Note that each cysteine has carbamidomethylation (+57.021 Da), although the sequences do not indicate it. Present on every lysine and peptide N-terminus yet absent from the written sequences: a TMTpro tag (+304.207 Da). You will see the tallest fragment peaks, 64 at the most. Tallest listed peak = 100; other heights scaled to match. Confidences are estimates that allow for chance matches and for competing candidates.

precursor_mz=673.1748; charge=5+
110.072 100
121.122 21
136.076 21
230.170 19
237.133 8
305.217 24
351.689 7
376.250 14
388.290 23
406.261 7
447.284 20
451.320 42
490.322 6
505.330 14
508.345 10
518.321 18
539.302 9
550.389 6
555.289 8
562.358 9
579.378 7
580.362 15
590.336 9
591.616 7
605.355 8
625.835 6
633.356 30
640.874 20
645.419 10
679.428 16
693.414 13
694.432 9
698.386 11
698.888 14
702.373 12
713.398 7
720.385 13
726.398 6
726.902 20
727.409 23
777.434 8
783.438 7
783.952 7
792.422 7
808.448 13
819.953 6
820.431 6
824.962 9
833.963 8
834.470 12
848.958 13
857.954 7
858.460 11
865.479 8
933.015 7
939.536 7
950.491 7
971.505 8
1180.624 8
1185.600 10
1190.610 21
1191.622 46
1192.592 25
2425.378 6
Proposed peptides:
1. AAADSAGKNGLTPLHVAAHYDNQK	99%
Modifications: only the fixed ones
Formula: C129[13C]21H240N36[15N]6O44
Calculated monoisotopic mass: 3360.8360 Da
Precursor mass error: +0.5 ppm
Cleavages seen: 14 of 23
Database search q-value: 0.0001
Order not fixed by the main ion series: A6-K8, N9-G10, L11-T12, P13-V16, A17-H19
Peak assignments: 110.072 imm. H, 136.076 imm. Y, 237.133 internal-HV, 376.250 b1, 447.284 b2, 451.320 y1, 490.322 a3, 518.321 b3, 562.358 y2-17, 579.378 y2, 605.355 a4, 625.835 y8(2+), 633.356 b4, 640.874 b8(2+), 693.414 y3, 702.373 b5-18, 720.385 b5, 726.398 b10(2+), 808.448 y4, 824.962 b12-17(2+), 848.958 y12(2+), 971.505 y5

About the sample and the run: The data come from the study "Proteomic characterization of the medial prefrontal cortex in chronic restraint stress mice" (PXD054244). Biological source: Mus musculus. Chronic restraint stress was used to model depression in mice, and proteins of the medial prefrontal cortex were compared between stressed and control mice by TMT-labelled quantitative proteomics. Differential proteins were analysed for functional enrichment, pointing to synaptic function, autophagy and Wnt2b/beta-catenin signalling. The sample: material: medial prefrontal cortex. The digesting enzyme was trypsin. Note that the instrument was Orbitrap Fusion Lumos.